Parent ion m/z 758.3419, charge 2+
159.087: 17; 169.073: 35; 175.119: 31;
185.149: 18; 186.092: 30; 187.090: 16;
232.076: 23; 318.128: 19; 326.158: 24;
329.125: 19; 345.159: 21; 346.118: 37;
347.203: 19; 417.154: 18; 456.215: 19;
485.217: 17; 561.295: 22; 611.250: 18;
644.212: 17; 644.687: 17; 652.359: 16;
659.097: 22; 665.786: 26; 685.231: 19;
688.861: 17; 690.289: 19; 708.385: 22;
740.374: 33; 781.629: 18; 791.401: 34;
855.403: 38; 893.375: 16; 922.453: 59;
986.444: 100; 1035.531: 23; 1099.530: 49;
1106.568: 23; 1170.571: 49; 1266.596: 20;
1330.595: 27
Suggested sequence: GQC(+57.02)AIMM(+15.99)FDVTAR
Match probability: 99%
Modifications: carbamidomethylation on C3 and oxidation on M7
Molecular formula: C62H102N18O20S3
Calculated monoisotopic mass: 1514.6680 Da
Species: Toxoplasma gondii
Residues the ladder does not order: G1-Q2, M7-F8, D9-V10, T11-A12
Assigned peaks:
y1	175.119
y3	347.203
y5	561.295
y7	855.403
y8	986.444
y9	1099.530
y10	1170.571
y11	1330.595
b3	346.118
b4	417.154
y7-CH4SO	791.401
y8-NH3 2+	485.217
y9-CH4SO	1035.531
y10-CH4SO	1106.568
y11-CH4SO	1266.596
internal-C(+57.02)AI	345.159

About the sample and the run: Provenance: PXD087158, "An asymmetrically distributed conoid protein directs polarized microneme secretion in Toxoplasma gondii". The biological source of the sample is Toxoplasma gondii ME49. Conditions of this sample: extract: streptavidin enrichment of biotinylated proteins, in-gel tryptic digest. Peptides were produced with trypsin as the protease.